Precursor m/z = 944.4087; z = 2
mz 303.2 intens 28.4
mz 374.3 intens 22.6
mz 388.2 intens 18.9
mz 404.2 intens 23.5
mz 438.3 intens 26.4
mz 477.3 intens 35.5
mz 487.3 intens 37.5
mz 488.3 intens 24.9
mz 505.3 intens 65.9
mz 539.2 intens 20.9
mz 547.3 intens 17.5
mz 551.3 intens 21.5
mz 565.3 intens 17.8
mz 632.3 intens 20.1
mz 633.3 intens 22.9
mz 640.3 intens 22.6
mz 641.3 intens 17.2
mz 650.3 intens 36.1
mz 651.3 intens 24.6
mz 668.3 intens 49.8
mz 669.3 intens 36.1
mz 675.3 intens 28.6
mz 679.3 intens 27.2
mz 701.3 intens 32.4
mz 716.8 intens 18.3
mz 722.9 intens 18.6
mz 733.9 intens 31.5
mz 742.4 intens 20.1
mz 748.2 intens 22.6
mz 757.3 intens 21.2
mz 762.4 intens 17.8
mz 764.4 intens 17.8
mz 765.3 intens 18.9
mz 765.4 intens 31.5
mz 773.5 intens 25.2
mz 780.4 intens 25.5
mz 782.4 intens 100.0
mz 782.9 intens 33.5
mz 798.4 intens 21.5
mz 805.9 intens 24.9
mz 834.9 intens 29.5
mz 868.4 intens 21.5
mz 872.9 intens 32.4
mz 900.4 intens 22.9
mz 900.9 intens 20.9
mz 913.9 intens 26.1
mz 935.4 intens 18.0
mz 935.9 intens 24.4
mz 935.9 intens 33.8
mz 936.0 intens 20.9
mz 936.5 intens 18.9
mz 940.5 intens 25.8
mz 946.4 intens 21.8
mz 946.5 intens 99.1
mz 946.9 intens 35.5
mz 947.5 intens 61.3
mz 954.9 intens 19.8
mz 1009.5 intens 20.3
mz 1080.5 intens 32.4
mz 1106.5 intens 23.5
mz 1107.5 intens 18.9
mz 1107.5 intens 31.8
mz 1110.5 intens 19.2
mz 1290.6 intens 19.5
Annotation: 679.3 = y_6, 780.4 = y_7 +T, 1009.5 = y_10 +ASA, 1106.5 = y_11 +P, 404.2 = b_4, 505.3 = b_5 +T, 668.3 = b_6 +Y, 782.4 = b_7 +N, 547.3 = y_5-NH3, 762.4 = y_7-H2O, 487.3 = b_5-H2O, 650.3 = b_6-H2O, 764.4 = b_7-H2O, 765.4 = b_7-NH3, 477.3 = a_5, 640.3 = a_6, 935.4 = precursor-H2O^2, 1107.5 = y_11 iso1
Peptide call: TTNSTYNPASATDNMSGR (confidence 80%)

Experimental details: Source organism: Saccharomyces cerevisiae. Experimental condition: strain: BY4741; material: isolated vacuoles; genotype: vps35 deletion; time: stationary phase. The enzyme used for digestion was trypsin. Low-resolution MS/MS; allow 0.5 m/z on fragment masses.